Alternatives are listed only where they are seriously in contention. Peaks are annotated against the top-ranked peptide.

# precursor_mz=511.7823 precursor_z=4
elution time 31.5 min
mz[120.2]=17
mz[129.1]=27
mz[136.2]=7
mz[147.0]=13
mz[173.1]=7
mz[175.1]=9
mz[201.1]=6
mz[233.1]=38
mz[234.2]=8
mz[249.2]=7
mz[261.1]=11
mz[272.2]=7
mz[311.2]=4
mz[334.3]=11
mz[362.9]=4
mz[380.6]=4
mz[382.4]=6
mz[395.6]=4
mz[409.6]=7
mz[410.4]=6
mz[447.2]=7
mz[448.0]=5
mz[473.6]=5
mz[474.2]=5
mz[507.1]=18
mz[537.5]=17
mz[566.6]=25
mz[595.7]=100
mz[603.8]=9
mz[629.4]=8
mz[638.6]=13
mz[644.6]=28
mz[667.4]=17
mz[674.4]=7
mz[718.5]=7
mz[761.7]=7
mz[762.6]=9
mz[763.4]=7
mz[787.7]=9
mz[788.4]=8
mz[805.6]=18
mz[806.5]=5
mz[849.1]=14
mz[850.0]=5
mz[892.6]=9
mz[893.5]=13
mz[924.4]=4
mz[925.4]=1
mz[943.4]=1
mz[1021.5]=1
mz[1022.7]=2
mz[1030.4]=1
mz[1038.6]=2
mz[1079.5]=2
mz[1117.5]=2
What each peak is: 120.2: imm F; 129.1: y1-H2O; 147.0: y1; 233.1: a2; 261.1: b2; 334.3: y6++; 447.2: y8++; 537.5: y15+++; 566.6: y16+++ or y10-H2O++; 595.7: y17+++ or b17+++; 644.6: y18+++; 667.4: y6; 718.5: y13++; 805.6: y15++; 849.1: y16++; 892.6: y17++; 893.5: y8; 1021.5: y9
Likeliest peptide: LFSSSSNATKKPEPPVNLK
Conf.: very high, 99%
PTMs: none
Formula: C91H150N24O29
Calculated monoisotopic mass: 2043.1001 Da
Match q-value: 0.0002
Order taken from the database: N7-K10, P12-E13, P14-L18

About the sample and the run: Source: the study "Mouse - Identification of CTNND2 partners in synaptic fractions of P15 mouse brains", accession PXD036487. Sample organism: Mus musculus. The study seeks binding partners of the synaptic protein CTNND2 (delta-catenin) in developing synapses. Synaptic membrane fractions from postnatal day 15 mouse brains were immunoprecipitated with an anti-CTNND2 antibody or control rabbit IgG, and the bound proteins were identified by LC-MS/MS. Sample conditions: strain: Swiss; material: brain synaptic membrane fraction; time: postnatal day 15. Enzyme: trypsin. For these measurements the instrument was Orbitrap Fusion and fragmentation was done by HCD. Fragment masses are of low resolution, good to about 0.5 m/z.